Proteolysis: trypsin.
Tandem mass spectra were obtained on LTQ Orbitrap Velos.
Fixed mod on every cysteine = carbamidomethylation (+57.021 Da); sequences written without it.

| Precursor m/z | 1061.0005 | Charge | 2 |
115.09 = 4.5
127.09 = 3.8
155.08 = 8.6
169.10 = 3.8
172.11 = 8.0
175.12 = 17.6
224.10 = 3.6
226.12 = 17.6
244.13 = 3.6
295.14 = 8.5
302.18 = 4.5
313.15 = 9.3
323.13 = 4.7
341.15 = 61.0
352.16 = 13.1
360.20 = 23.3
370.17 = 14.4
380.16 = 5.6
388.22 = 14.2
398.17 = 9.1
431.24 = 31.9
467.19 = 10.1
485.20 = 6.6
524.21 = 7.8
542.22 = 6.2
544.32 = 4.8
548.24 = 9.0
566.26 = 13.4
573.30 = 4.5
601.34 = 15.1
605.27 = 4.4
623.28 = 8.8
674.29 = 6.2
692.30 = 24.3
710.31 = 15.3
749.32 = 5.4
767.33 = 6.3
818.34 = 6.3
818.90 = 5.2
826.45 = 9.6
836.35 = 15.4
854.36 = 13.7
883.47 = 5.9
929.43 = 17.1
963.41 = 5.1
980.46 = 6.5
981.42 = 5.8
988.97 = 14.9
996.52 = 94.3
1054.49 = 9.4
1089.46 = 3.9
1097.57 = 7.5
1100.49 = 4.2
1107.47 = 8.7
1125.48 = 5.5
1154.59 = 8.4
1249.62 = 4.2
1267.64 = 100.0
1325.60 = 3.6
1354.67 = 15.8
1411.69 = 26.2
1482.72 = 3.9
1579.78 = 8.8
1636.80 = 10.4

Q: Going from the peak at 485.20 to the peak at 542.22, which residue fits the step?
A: The match is glycine (G): gap 57.02, residue mass 57.02.

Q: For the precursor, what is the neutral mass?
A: It is 2119.986 Da, since (m/z − 1.00728) × 2 gives that value.

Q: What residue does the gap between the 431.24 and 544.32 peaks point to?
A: They sit 113.08 apart, and that matches leucine or isoleucine (L/I) (residue mass 113.08).

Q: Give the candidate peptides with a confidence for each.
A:
1. GSPGADGPAGSP(ox)GTP(ox)GPQGIAGQR - 90%

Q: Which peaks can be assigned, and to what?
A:
y1	175.12
y3	360.20
y4	431.24
y5	544.32
y6	601.34
y8	826.45
y9	883.47
y10	996.52
y11	1097.57
y12	1154.59
y13	1267.64
y14	1354.67
y15	1411.69
y16	1482.72
y17	1579.78
y18	1636.80
y18^2+	818.90
y22^2+	988.97
b5	370.17
b6	485.20
b7	542.22
b9	710.31
b10	767.33
b11	854.36
b14	1125.48
y13-H2O	1249.62
y22-NH3^2+	980.46
b3-H2O	224.10
b5-H2O	352.16
b6-H2O	467.19
b7-H2O	524.21
b9-H2O	692.30
b10-H2O	749.32
b11-H2O	836.35
b14-H2O	1107.47
int(PG-CO)	127.09
int(PG)	155.08
int(PA)	169.10
int(PQ)	226.12
int(SPGA)	313.15
int(PGAD)	341.15
int(PGADG)	398.17

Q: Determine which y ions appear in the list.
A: y1, y3, y4, y5, y6, y8, y9, y10, y11, y12, y13, y14, y15, y16, y17, y18 and y22.

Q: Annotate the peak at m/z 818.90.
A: Peak at m/z 818.90, assigned y18^2+: the last 18 residues (GPAGSPGTPGPQGIAGQR), charge 2+.

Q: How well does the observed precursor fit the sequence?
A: That is an error of -0.9 ppm, since the calculated m/z is 1061.0014.